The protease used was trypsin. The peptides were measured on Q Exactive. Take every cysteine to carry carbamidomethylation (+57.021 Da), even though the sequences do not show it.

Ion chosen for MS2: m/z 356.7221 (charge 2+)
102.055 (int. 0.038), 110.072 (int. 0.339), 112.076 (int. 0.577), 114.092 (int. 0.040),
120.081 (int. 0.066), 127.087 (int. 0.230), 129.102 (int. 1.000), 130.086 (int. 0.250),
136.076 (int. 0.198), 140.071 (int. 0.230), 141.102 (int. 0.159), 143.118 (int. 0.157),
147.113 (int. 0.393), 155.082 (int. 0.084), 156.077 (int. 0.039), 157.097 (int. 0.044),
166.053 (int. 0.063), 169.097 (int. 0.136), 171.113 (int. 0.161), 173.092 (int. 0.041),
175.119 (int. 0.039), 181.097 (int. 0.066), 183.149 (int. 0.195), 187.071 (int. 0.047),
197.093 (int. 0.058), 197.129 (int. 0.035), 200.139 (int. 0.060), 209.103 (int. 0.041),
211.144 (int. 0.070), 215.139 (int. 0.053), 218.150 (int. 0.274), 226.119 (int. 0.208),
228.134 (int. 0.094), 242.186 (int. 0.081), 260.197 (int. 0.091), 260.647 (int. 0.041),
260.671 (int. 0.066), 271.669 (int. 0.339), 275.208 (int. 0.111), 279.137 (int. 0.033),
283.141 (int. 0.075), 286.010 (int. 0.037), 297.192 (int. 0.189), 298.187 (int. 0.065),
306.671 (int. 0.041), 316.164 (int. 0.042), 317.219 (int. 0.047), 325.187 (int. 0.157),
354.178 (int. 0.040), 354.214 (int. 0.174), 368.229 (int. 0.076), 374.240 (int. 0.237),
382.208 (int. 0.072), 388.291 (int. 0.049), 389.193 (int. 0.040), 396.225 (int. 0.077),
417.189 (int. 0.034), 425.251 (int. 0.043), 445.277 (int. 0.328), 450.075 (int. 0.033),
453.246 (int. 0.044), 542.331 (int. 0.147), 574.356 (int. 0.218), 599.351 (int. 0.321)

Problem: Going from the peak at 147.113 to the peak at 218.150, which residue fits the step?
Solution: The difference is 71.037, which corresponds to alanine (A), residue mass 71.037.

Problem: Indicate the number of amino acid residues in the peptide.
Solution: It has 8 residues.

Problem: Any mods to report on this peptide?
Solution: No modification to report.

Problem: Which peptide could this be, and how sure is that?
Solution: LGPAGVAK
Assignment confidence: 0.99
Alternatives: none

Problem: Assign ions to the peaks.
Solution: 129.102 = y(1)-18; 147.113 = y(1); 271.669 = y(6)^2; 445.277 = y(5); 599.351 = y(7); 218.150 = y(2); 130.086 = y(1)-17; 374.240 = y(4); 226.119 = GPA internal; 171.113 = b(2); 143.118 = a(2); 325.187 = PAGV internal; 542.331 = y(6); 228.134 = AGV internal; 396.225 = b(5); 368.229 = a(5); 283.141 = GPAG internal; 200.139 = y(2)-18; 317.219 = y(3)

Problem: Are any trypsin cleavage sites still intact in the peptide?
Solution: There are none.